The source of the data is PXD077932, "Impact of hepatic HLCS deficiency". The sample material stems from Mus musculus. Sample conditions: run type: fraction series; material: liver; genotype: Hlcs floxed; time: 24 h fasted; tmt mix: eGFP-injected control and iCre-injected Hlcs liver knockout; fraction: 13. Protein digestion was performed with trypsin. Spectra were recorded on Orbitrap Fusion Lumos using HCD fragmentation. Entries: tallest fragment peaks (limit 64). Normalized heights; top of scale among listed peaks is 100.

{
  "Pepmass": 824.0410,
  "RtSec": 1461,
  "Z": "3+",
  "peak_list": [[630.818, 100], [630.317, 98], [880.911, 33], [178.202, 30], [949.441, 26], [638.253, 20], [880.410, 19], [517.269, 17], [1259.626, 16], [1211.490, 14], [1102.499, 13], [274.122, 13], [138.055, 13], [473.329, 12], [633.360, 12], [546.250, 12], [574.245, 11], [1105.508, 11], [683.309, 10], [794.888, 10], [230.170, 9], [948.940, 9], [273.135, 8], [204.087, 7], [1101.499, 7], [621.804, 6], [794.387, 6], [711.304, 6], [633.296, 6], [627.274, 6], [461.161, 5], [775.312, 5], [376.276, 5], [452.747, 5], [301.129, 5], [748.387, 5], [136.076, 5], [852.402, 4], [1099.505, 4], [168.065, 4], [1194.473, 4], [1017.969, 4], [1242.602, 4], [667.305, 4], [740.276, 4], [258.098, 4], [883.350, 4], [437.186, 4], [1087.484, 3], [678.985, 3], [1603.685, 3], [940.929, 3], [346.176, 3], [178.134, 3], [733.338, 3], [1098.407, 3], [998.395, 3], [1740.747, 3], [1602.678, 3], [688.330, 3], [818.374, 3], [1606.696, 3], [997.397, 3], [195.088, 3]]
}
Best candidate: IC[Carbamidomethyl]YHHGDNVDPEERDC[Carbamidomethyl]PK[TMT6plex] - 0.99
Molecular formula: C100[13C]4H157N30[15N]O35S2; Calculated mass: 2469.1004 Da; Mass error: +0.3 ppm; Explained intensity: 71%; Bond coverage: 13 of 17; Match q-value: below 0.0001; Protein match: Peroxisomal sarcosine oxidase (Pipox, Q9D826); Neutral mass: 2469.101 Da
Peaks accounted for: 136.08 -> Y immonium | 195.09 -> internal HG | 230.17 -> whole tag | 273.14 -> internal YH-CO | 274.12 -> b2+ | 301.13 -> internal YH | 376.28 -> y1+ | 437.19 -> b3+ | 452.75 -> y5++ | 461.16 -> internal C[Carbamidomethyl]YH | 473.33 -> y2+ | 517.27 -> y6++ | 546.25 -> a4+ | 574.25 -> b4+ | 621.80 -> y8-NH3++ | 627.27 -> internal PEERD | 630.32 -> y8++ | 630.82 -> y8++ iso1 | 633.36 -> y3+ | 683.31 -> a5+ | 711.30 -> b5+ | 748.39 -> y4+ | 775.31 -> b13-NH3++ | 794.39 -> y11++ | 794.89 -> y11++ iso1 | 818.37 -> parent-NH3+++ | 880.41 -> y13++ | 880.91 -> y13++ iso1 | 883.35 -> b7+ | 948.94 -> y14++ | 997.40 -> b8+ | 998.40 -> b8+ iso1 | 1194.47 -> b10-NH3+ | 1211.49 -> b10+ | 1242.60 -> y8-NH3+ | 1259.63 -> y8+